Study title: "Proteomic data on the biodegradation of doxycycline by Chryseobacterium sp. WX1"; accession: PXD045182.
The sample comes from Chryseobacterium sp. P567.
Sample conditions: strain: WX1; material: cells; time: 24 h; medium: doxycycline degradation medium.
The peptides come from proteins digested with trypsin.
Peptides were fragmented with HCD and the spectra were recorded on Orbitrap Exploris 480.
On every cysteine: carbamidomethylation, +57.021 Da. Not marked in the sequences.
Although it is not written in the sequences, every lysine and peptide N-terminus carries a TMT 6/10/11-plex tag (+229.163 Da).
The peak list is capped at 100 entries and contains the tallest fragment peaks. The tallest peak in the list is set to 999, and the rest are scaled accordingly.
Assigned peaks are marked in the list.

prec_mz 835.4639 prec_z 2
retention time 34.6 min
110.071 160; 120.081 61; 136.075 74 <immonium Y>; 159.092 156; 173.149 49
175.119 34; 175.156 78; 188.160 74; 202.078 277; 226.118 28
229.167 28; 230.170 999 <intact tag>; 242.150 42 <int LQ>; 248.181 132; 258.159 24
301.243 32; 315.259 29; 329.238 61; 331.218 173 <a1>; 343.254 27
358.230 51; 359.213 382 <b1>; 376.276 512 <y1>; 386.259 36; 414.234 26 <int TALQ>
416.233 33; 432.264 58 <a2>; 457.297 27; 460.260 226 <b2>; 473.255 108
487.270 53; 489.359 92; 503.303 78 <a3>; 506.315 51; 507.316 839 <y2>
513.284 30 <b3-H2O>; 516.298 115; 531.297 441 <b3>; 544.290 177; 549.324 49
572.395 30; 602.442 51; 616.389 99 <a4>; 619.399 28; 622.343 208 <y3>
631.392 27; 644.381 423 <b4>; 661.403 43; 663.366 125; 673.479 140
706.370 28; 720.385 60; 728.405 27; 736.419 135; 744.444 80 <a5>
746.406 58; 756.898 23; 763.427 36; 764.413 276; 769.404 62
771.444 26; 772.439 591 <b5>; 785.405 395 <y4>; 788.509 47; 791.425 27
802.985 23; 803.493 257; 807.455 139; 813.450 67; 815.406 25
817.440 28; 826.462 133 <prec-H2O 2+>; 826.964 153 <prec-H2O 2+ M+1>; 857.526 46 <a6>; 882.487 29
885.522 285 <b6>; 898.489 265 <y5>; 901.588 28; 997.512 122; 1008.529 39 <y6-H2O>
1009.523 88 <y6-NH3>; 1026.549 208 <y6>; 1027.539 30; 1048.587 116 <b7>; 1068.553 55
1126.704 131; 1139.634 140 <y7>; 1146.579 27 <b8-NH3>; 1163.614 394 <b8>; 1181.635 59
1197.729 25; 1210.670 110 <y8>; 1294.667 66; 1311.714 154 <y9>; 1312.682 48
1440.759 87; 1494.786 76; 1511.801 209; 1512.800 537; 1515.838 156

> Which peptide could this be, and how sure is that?
ETALQIYDMK
Estimated probability: 0.99